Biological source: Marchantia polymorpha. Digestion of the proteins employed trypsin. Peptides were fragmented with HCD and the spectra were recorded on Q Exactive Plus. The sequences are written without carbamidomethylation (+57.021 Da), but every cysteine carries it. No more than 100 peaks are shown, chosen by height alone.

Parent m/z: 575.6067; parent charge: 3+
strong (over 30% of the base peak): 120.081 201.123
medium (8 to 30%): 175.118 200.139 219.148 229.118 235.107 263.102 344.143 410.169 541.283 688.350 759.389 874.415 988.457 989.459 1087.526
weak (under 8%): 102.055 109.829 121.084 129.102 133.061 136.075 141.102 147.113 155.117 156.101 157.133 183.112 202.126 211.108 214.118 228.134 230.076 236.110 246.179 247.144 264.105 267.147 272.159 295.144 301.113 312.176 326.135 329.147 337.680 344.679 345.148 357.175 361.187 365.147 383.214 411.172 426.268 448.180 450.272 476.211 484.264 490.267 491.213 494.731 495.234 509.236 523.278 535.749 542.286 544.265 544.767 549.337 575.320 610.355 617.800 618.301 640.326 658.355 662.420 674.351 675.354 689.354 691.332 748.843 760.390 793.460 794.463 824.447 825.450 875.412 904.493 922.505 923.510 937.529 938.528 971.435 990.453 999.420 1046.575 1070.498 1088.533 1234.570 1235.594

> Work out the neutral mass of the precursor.
Take the m/z, subtract 1.00728, multiply what remains by 3, and you get 1723.798 Da.

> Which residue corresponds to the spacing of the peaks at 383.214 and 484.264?
For a gap of 101.050, the match is threonine (T), with residue mass 101.048.

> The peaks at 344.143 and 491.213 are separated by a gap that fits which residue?
That is a gap of 147.070, so it matches phenylalanine (F) (residue mass 147.068).

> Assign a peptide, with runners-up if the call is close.
N(deam)IDFFVNDAFGTAHR
Certainty: 98%
Not ruled out: none

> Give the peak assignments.
120.081 = F immonium | 121.084 = F immonium iso1 | 175.118 = y1 | 201.123 = a2 | 202.126 = a2 iso1 | 211.108 = b2-H2O | 214.118 = internal VN | 219.148 = internal FV-CO | 229.118 = b2 | 230.076 = internal ND | 235.107 = internal DF-CO | 236.110 = internal DF-CO iso1 | 247.144 = internal FV | 263.102 = internal DF | 264.105 = internal DF iso1 | 267.147 = internal FF-CO | 295.144 = internal FF | 301.113 = internal NDA | 312.176 = y2 | 326.135 = b3-H2O | 329.147 = internal VND | 344.143 = b3 | 344.679 = y6^2 | 345.148 = b3 iso1 | 361.187 = internal FVN | 383.214 = y3 | 410.169 = internal DFF | 411.172 = internal DFF iso1 | 448.180 = internal NDAF | 476.211 = internal FVND | 484.264 = y4 | 491.213 = b4 | 494.731 = y9^2 | 495.234 = y9^2 iso1 | 509.236 = internal DFFV | 535.749 = y10-NH3^2 | 541.283 = y5 | 542.286 = y5 iso1 | 544.265 = y10^2 | 544.767 = y10^2 iso1 | 617.800 = y11^2 | 618.301 = y11^2 iso1 | 688.350 = y6 | 689.354 = y6 iso1 | 691.332 = y12^2 | 748.843 = y13^2 | 759.389 = y7 | 760.390 = y7 iso1 | 874.415 = y8 | 875.412 = y8 iso1 | 971.435 = y9-NH3 | 988.457 = y9 | 989.459 = y9 iso1 | 1070.498 = y10-NH3 | 1087.526 = y10 | 1088.533 = y10 iso1

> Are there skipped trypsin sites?
Zero.

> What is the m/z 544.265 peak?
At m/z 544.265 the ion is y10^2, which denotes the last 10 residues (VNDAFGTAHR), charge 2+.

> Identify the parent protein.
Phosphoglycerate kinase (AXG93_1543s1030, A0A176VXE6), residues 238 to 252.

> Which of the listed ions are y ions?
y1, y2, y3, y4, y5, y6, y7, y8, y9, y10, y11, y12 and y13.